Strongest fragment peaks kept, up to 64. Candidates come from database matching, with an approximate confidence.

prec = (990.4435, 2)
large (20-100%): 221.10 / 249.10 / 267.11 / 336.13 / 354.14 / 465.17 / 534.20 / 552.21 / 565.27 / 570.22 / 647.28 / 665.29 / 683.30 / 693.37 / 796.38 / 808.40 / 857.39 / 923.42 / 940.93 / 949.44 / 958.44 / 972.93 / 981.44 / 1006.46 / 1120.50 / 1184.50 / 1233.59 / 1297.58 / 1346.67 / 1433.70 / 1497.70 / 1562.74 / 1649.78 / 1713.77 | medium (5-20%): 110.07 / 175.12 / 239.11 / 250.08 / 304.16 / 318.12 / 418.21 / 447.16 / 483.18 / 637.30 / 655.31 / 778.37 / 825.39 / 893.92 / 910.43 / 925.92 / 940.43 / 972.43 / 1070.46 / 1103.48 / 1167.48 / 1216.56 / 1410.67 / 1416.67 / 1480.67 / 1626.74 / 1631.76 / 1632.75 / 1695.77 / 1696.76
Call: EHSESLLNM[+15.9949]DDKFNER (99%)
Mods: oxidation on M9
Chemical formula: C81H126N24O32S
Calculated mass: 1978.8691 Da
Precursor mass error: +1.7 ppm
Intensity explained: 83%
Bonds covered: 15 of 15
Measured neutral mass: 1978.872 Da
Residues whose order the peaks leave open: none
Peak annotations: 110.07 = H immonium | 175.12 = y1 | 239.11 = a2 | 249.10 = b2-H2O | 267.11 = b2 | 304.16 = y2 | 336.13 = b3-H2O | 354.14 = b3 | 418.21 = y3 | 465.17 = b4-H2O | 483.18 = b4 | 552.21 = b5-H2O | 565.27 = y4 | 570.22 = b5 | 655.31 = a6 | 665.29 = b6-H2O | 683.30 = b6 | 693.37 = y5 | 778.37 = b7-H2O | 796.38 = b7 | 808.40 = y6 | 825.39 = y14-CH4SO++ | 857.39 = y14++ | 893.92 = y15-CH4SO++ | 910.43 = b8 | 923.42 = y7 | 925.92 = y15++ | 958.44 = precursor-CH4SO++ | 981.44 = precursor-H2O++ | 1006.46 = y8-CH4SO | 1070.46 = y8 | 1120.50 = y9-CH4SO | 1167.48 = y9-NH3 | 1184.50 = y9 | 1233.59 = y10-CH4SO | 1297.58 = y10 | 1346.67 = y11-CH4SO | 1410.67 = y11 | 1433.70 = y12-CH4SO | 1480.67 = y12-NH3 | 1497.70 = y12 | 1562.74 = y13-CH4SO | 1626.74 = y13 | 1649.78 = y14-CH4SO | 1695.77 = y14-H2O | 1696.76 = y14-NH3 | 1713.77 = y14

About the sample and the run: This sample is of Borreliella burgdorferi origin. Conditions of this sample: run type: fraction series; strain: B31-5A4; extract: total proteome, high pH reversed-phase fractionation; fraction: fraction 10.